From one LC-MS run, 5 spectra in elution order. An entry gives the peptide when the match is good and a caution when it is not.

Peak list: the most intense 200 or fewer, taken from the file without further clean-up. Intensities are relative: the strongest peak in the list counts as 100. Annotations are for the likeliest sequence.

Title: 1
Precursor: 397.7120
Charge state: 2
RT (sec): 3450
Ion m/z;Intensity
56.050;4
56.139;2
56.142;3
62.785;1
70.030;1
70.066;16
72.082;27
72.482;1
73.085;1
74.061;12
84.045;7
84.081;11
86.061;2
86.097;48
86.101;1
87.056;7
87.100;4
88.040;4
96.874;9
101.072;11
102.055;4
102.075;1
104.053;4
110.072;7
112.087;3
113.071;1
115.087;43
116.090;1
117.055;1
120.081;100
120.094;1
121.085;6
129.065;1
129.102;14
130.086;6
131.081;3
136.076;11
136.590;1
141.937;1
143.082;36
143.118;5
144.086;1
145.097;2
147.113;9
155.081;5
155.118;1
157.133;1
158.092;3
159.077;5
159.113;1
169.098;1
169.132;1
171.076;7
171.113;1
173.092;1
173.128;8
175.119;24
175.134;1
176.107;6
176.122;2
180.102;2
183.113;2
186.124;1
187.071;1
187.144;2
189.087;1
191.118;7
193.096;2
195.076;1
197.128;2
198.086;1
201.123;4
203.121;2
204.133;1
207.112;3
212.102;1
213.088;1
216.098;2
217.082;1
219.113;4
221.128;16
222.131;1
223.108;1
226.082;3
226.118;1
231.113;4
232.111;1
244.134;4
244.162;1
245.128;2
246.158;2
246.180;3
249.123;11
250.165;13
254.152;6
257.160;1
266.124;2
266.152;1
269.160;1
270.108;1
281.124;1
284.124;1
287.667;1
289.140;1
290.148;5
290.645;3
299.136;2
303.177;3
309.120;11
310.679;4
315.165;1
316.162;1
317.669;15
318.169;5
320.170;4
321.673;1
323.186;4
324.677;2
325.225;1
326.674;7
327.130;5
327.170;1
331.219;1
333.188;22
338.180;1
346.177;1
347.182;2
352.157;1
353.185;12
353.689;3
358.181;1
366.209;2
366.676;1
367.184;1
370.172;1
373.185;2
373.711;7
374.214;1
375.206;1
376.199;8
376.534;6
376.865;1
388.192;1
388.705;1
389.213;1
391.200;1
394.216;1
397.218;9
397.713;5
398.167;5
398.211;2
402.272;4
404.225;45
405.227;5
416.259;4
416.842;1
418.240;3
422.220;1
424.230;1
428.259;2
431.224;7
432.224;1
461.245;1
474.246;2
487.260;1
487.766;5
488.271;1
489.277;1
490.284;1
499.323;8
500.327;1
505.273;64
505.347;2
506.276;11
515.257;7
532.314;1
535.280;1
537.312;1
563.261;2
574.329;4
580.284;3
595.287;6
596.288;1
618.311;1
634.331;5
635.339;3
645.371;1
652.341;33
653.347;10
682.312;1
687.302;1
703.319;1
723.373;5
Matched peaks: 175.119 (y1+); 246.158 (y2+); 333.188 (y3+); 404.225 (y4+); 505.273 (y5+); 652.341 (y6+); 326.674 (y6++); 723.373 (y7+); 143.082 (b2+); 290.148 (b3+); 391.200 (b4+); 158.092 (y1-NH3+); 316.162 (y3-NH3+); 487.260 (y5-H2O+); 244.134 (y5-H2O++); 634.331 (y6-H2O+); 317.669 (y6-H2O++); 353.185 (y7-H2O++); 373.185 (b4-H2O+); 115.087 (a2+); 388.705 (precursor-H2O++); 397.713 (precursor++); 131.081 (internal AS-CO); 145.097 (internal TA-CO); 155.081 (internal TA-H2O); 159.077 (internal AS); 173.092 (internal TA); 191.118 (internal AF-CO); 219.113 (internal AF); 221.128 (internal FT-CO); 231.113 (internal FT-H2O); 249.123 (internal FT); 74.061 (immonium T); 112.087 (immonium R-NH3); 120.081 (immonium F); 116.090 (a2+ iso1); 121.085 (immonium F iso1); 144.086 (b2+ iso1); 176.122 (y1+ iso1); 222.131 (internal FT-CO iso1); 318.169 (y6-H2O++ iso1); 353.689 (y7-H2O++ iso1); 398.211 (precursor++ iso1); 405.227 (y4+ iso1); 506.276 (y5+ iso1); 635.339 (y6-H2O+ iso1); 653.347 (y6+ iso1)
Proposed peptide: AAFTASAR (confidence 0.99)
Formula: C34H55N11O11; Precursor error: +1.5 ppm; Explained intensity: 53%; Cleavages seen: 7 of 7; Cleavage: one end was not made by the enzyme

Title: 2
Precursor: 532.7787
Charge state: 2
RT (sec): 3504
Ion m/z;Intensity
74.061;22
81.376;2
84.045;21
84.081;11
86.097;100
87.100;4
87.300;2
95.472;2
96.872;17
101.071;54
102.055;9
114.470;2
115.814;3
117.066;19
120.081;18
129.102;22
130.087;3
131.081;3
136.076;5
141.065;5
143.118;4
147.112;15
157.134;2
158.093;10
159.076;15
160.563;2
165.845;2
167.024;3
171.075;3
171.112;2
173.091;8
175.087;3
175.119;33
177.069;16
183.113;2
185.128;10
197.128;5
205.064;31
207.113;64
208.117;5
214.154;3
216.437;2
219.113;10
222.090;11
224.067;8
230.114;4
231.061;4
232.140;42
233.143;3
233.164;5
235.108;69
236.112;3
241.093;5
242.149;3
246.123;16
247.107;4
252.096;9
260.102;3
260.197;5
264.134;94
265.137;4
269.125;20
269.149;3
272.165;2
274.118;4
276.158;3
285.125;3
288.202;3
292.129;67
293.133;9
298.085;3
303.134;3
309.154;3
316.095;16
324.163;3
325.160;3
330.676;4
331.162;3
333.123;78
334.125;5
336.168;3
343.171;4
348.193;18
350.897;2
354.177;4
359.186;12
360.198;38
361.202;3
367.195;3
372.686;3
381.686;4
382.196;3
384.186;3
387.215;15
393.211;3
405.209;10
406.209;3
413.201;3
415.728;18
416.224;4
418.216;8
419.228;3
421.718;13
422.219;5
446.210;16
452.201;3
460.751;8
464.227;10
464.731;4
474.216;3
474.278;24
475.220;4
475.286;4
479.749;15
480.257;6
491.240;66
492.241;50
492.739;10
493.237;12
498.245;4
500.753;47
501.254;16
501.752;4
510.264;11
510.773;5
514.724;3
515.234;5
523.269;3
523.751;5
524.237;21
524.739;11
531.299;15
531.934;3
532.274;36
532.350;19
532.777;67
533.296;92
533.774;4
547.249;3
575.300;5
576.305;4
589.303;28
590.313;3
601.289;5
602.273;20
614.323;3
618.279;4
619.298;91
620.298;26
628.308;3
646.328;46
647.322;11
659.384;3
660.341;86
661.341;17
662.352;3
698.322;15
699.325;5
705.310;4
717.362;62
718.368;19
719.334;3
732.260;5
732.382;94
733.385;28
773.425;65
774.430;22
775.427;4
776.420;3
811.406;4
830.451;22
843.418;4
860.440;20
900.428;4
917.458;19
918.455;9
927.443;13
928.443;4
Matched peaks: 175.119 (y1+); 474.278 (y4+); 589.303 (y5+); 660.341 (y6+); 330.676 (y6++); 773.425 (y7+); 387.215 (y7++); 460.751 (y8++); 292.129 (b2+); 405.209 (b3+); 158.093 (y1-NH3+); 274.118 (b2-H2O+); 117.066 (a1+); 264.134 (a2+); 532.777 (precursor++); 84.081 (immonium K-NH3); 86.097 (immonium L/I); 120.081 (immonium F); 87.100 (immonium L/I iso1); 265.137 (a2+ iso1); 293.133 (b2+ iso1); 406.209 (b3+ iso1); 661.341 (y6+ iso1); 774.430 (y7+ iso1); 775.427 (y7+ iso2)
Proposed peptide: (+57.02)-SFIADGNKR (confidence 0.45); SFIADGNK(+57.02)R (confidence 0.05); SFIAD(+57.02)GNKR (confidence 0.05)
Localization is not certain.

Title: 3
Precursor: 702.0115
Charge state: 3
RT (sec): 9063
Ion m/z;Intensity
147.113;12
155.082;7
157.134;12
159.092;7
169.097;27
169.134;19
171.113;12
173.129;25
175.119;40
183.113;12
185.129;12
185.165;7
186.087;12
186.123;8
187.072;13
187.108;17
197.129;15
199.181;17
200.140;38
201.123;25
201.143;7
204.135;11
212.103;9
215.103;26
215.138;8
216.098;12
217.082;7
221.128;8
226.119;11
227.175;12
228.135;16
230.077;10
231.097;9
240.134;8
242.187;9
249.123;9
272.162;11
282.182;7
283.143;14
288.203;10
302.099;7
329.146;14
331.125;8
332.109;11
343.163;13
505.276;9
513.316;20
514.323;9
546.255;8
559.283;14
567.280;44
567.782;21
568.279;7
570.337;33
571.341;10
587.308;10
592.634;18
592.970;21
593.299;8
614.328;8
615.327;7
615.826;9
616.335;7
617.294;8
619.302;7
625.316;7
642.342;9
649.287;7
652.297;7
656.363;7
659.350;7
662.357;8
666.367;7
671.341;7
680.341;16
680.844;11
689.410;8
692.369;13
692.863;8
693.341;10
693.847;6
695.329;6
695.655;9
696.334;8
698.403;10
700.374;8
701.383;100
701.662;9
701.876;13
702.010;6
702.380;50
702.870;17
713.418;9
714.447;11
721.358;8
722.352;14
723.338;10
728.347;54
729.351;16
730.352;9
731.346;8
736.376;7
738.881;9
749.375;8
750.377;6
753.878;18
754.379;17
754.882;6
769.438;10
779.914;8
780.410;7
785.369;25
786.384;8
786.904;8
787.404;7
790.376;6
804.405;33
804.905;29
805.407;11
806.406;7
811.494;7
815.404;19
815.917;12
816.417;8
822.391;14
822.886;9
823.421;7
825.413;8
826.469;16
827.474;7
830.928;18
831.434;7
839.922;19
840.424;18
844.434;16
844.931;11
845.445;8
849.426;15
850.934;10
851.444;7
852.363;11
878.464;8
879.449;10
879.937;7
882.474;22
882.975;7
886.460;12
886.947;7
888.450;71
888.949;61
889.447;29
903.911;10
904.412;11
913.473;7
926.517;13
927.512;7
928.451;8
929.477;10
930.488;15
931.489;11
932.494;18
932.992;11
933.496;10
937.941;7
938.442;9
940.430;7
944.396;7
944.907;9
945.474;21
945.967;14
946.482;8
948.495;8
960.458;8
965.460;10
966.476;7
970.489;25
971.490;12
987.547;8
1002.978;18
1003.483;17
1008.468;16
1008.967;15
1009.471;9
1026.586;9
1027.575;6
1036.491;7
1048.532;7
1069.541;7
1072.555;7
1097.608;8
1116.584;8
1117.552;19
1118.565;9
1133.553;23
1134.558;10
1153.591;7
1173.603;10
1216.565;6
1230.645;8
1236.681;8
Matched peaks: 175.119 (y1+); 728.347 (y6+); 913.473 (y7+); 970.489 (y8+); 1117.552 (y9+); 559.283 (y9++); 1230.645 (y10+); 615.826 (y10++); 680.341 (y11++); 753.878 (y12++); 804.405 (y13++); 839.922 (y14++); 888.450 (y15++); 592.634 (y15+++); 945.474 (y16++); 1002.978 (y17++); 215.103 (b2+); 329.146 (b3+); 965.460 (b17++); 671.341 (y11-H2O++); 879.449 (y15-H2O++); 879.937 (y15-NH3++); 825.413 (b15-H2O++); 187.108 (a2+); 696.334 (precursor-NH3+++); 702.010 (precursor+++); 546.255 (internal PATFE); 592.970 (y15+++ iso1); 593.299 (y15+++ iso2); 680.844 (y11++ iso1); 729.351 (y6+ iso1); 730.352 (y6+ iso2); 754.379 (y12++ iso1); 754.882 (y12++ iso2); 804.905 (y13++ iso1); 805.407 (y13++ iso2); 840.424 (y14++ iso1); 888.949 (y15++ iso1); 889.447 (y15++ iso2); 945.967 (y16++ iso1); 971.490 (y8+ iso1); 1003.483 (y17++ iso1); 1118.565 (y9+ iso1)
Proposed peptide: VDNPATFELFGK(+57.02)PGHFDR (confidence 0.60); VDNPATFELFGKPGH(+57.02)FDR (confidence 0.10)
Localization is not certain.

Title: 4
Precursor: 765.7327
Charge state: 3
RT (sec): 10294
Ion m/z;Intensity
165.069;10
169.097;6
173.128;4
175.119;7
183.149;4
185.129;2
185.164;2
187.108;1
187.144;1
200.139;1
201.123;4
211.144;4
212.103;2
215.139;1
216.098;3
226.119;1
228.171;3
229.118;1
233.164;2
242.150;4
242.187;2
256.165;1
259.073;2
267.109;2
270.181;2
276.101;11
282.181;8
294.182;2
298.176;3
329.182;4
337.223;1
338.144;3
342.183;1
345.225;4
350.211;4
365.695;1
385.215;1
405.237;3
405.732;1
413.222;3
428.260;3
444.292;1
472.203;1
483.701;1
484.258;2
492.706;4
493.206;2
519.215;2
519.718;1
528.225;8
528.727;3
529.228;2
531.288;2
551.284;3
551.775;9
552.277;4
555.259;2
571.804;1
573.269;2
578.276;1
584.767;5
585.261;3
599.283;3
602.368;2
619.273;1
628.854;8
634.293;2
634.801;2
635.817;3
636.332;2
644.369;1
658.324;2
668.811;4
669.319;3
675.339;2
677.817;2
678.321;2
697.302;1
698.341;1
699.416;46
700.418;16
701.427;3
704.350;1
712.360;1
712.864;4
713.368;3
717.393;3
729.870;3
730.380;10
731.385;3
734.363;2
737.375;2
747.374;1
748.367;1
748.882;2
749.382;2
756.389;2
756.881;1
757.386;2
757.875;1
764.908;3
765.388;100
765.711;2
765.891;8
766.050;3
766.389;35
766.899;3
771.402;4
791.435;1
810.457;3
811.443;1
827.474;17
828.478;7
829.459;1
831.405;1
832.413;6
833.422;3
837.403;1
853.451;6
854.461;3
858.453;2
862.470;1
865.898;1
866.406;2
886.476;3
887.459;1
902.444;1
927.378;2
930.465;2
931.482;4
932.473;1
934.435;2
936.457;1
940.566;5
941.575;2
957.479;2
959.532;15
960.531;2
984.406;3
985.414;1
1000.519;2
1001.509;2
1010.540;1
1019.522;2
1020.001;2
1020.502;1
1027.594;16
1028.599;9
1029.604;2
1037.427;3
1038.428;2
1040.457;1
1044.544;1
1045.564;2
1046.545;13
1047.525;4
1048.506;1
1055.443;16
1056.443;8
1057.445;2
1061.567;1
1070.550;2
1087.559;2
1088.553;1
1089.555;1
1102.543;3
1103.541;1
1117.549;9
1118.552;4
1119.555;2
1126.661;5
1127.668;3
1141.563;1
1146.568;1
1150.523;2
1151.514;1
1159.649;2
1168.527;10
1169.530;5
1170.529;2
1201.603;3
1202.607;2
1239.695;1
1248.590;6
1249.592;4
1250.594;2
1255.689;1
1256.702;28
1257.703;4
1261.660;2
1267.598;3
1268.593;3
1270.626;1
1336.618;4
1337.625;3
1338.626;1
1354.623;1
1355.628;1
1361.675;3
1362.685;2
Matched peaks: 175.119 (y1+); 444.292 (y4+); 602.368 (y6+); 699.416 (y7+); 350.211 (y7++); 827.474 (y8+); 940.566 (y9+); 1027.594 (y10+); 1126.661 (y11+); 267.109 (b2+); 338.144 (b3+); 927.378 (b8+); 984.406 (b9+); 492.706 (b9++); 1055.443 (b10+); 528.225 (b10++); 1168.527 (b11+); 584.767 (b11++); 1267.598 (b12+); 1354.623 (b13+); 677.817 (b13++); 734.363 (b14++); 405.237 (y8-H2O++); 483.701 (b9-H2O++); 1037.427 (b10-H2O+); 519.215 (b10-H2O++); 1150.523 (b11-H2O+); 1336.618 (b13-H2O+); 668.811 (b13-H2O++); 216.098 (internal GTG); 242.150 (internal GAL); 270.181 (internal GLV); 329.182 (internal SIQ); 493.206 (b9++ iso1); 519.718 (b10-H2O++ iso1); 528.727 (b10++ iso1); 529.228 (b10++ iso2); 669.319 (b13-H2O++ iso1); 678.321 (b13++ iso1); 700.418 (y7+ iso1); 701.427 (y7+ iso2); 828.478 (y8+ iso1); 941.575 (y9+ iso1); 985.414 (b9+ iso1); 1028.599 (y10+ iso1); 1029.604 (y10+ iso2); 1038.428 (b10-H2O+ iso1); 1056.443 (b10+ iso1); 1057.445 (b10+ iso2); 1127.668 (y11+ iso1); 1169.530 (b11+ iso1); 1170.529 (b11+ iso2); 1268.593 (b12+ iso1); 1337.625 (b13-H2O+ iso1); 1338.626 (b13-H2O+ iso2); 1355.628 (b13+ iso1)
Proposed peptide: EHAPFDTEGALVSIQPGTGLVR at M+1 (confidence 0.99)
Formula: C101H160N28O33; Explained intensity: 34%; Cleavages seen: 13 of 21

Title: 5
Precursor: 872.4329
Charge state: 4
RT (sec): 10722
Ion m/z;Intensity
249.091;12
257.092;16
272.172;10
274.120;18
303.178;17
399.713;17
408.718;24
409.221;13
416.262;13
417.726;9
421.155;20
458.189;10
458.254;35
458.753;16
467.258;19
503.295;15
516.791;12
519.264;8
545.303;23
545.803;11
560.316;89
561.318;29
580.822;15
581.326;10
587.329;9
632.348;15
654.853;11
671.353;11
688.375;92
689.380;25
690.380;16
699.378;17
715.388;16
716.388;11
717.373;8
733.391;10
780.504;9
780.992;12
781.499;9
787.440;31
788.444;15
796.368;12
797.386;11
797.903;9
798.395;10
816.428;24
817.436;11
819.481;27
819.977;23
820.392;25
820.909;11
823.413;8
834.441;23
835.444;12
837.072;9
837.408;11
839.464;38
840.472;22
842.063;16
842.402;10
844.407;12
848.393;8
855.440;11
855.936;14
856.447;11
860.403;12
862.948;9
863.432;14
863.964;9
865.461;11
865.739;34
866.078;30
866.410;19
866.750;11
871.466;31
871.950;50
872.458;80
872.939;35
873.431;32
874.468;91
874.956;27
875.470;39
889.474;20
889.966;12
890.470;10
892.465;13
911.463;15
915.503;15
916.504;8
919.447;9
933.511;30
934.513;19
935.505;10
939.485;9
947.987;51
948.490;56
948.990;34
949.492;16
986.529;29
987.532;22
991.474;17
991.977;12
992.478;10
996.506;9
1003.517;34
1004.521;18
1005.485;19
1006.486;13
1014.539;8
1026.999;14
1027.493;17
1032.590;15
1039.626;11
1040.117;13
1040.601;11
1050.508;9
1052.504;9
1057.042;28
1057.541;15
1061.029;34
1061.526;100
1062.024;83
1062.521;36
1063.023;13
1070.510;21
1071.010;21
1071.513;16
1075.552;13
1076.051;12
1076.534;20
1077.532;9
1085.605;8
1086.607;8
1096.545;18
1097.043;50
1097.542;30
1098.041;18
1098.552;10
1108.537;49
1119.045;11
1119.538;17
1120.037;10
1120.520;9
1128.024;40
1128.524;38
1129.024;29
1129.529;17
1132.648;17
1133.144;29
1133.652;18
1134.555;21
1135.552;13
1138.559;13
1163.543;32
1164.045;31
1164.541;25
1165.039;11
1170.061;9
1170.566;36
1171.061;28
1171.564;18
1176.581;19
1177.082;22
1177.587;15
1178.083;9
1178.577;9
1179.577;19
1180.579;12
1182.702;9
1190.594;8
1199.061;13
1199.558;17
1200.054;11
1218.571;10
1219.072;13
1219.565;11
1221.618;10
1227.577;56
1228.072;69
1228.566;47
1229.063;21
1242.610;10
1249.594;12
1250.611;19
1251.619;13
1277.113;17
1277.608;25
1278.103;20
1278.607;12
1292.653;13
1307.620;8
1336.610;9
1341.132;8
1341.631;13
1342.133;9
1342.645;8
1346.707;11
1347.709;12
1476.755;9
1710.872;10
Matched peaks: 303.178 (y2+); 416.262 (y3+); 503.295 (y4+); 560.316 (y5+); 688.375 (y6+); 787.440 (y7+); 874.468 (y8+); 1003.517 (y9+); 1134.555 (y10+); 1249.594 (y11+); 1336.610 (y12+); 796.368 (y15++); 991.474 (y18++); 1026.999 (y19++); 1070.510 (y20++); 1128.024 (y21++); 1163.543 (y22++); 1199.061 (y23++); 1227.577 (y24++); 1277.113 (y25++); 1347.709 (b13+); 874.956 (b17++); 1119.538 (b22++); 1242.610 (b24++); 671.353 (y6-NH3+); 1218.571 (y24-H2O++); 939.485 (b18-H2O++); 458.189 (internal PSASD); 561.318 (y5+ iso1); 689.380 (y6+ iso1); 690.380 (y6+ iso2); 788.444 (y7+ iso1); 875.470 (y8+ iso1); 991.977 (y18++ iso1); 992.478 (y18++ iso2); 1004.521 (y9+ iso1); 1027.493 (y19++ iso1); 1071.010 (y20++ iso1); 1071.513 (y20++ iso2); 1120.037 (b22++ iso1); 1128.524 (y21++ iso1); 1129.024 (y21++ iso2); 1129.529 (y21++ iso3); 1135.552 (y10+ iso1); 1164.045 (y22++ iso1); 1164.541 (y22++ iso2); 1165.039 (y22++ iso3); 1199.558 (y23++ iso1); 1200.054 (y23++ iso2); 1219.072 (y24-H2O++ iso1); 1219.565 (y24-H2O++ iso2); 1228.072 (y24++ iso1); 1228.566 (y24++ iso2); 1229.063 (y24++ iso3); 1277.608 (y25++ iso1); 1278.103 (y25++ iso2); 1278.607 (y25++ iso3)
Proposed peptide: M(+15.99)K(+58.01)SVITTVVGAADSASRFPSASDMESVQGSIQR (confidence 0.65)

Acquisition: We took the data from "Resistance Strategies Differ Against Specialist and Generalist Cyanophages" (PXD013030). Recorded for this sample: organism: Synechococcus; treatment: cyanophage infection. Digestion protease: trypsin. Run on Q Exactive, fragmented with HCD.